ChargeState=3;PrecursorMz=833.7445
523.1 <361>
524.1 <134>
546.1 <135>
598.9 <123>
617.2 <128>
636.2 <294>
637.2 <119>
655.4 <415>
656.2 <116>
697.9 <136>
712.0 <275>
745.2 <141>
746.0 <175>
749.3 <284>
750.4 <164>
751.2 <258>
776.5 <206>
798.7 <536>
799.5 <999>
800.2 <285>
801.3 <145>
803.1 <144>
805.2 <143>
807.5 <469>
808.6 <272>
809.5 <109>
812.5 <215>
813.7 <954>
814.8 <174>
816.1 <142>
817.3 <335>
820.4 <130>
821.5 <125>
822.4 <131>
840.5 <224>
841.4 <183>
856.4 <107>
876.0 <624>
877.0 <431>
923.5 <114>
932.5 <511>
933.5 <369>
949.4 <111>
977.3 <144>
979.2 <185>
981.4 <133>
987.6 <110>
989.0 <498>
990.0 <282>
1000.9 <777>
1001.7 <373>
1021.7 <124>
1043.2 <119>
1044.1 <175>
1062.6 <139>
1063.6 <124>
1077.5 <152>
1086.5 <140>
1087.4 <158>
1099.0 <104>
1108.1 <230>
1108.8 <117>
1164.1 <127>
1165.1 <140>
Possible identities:
- (cam)-IDQLEC(cam)DHQLIQEALIFDNK: moderate
- IDQLEC(cam)DH(cam)QLIQEALIFDNK: very low
Annotated peaks for the first candidate: 523.1 = y4, 636.2 = y5, 749.3 = y6, 820.4 = y7, 949.4 = y8, 1077.5 = y9, 1165.1 = y19(2+), 598.9 = b9(2+), 655.4 = b10(2+), 712.0 = b11(2+), 840.5 = b13(2+), 876.0 = b14(2+), 932.5 = b15(2+), 989.0 = b16(2+), 1062.6 = b17(2+), 524.1 = y4 isotope, 637.2 = y5 isotope, 750.4 = y6 isotope

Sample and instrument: The peptides result from digestion with trypsin. The technique used to fragment the peptides was CID. Fragment tolerance: 0.5 m/z.